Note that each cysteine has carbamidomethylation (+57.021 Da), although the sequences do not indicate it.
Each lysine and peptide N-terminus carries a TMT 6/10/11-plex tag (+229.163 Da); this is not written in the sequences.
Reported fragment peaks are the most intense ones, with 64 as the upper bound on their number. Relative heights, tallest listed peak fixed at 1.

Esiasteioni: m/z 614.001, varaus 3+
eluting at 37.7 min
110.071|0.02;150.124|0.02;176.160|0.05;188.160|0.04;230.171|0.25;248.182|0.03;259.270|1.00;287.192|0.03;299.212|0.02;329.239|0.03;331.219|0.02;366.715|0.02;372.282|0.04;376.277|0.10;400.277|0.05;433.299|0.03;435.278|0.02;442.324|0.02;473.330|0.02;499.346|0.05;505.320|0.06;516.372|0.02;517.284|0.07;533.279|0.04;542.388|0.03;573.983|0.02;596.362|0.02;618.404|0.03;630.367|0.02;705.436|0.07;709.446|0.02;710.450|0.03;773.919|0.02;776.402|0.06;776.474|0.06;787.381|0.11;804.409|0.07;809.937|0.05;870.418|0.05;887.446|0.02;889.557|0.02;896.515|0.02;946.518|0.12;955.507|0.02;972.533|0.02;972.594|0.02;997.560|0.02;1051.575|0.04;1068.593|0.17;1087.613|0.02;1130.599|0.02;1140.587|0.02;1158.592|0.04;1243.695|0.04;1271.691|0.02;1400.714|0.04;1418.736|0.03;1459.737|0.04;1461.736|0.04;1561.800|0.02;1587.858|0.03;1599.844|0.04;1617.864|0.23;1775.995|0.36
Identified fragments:
- whole tag, 230.171
- b5-NH3, 787.381
- y1, 376.277
- b5, 804.409
- y4, 705.436
- y2, 505.320
- y5, 776.474
- b3, 533.279
- b9-CH4SO, 1158.592
- y3, 618.404
- b10-CH4SO, 1271.691
- b6-CH4SO, 887.446
- y6, 889.557
- y7-CH4SO, 972.594
Putative peptide: STDRDM[Oxidation]IASLEK - strong
Mods: oxidation on M6 | Elemental formula: C71[13C]8H136N18[15N]2O27S | Monoisotopic mass: 1838.9814 Da | Bond coverage: 8 of 11 | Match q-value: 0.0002 | Protein: Pyruvate kinase (pyk, P80885) | Taxon: Bacillus subtilis | Neutral mass: 1838.981 Da
Probable second peptide in the scan: TADLYGK, 2+, precursor 613.36. Ions: y2 433.299, b3 517.284, y3 596.362, b4 630.367, y4 709.446

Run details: Source organism: Bacillus subtilis PY79. Recorded for this sample: strain: PY79; material: mature spores; extract: high pH reversed-phase peptide fraction; fraction: 4. Digestion: trypsin. Mass spectrometer: Orbitrap Fusion.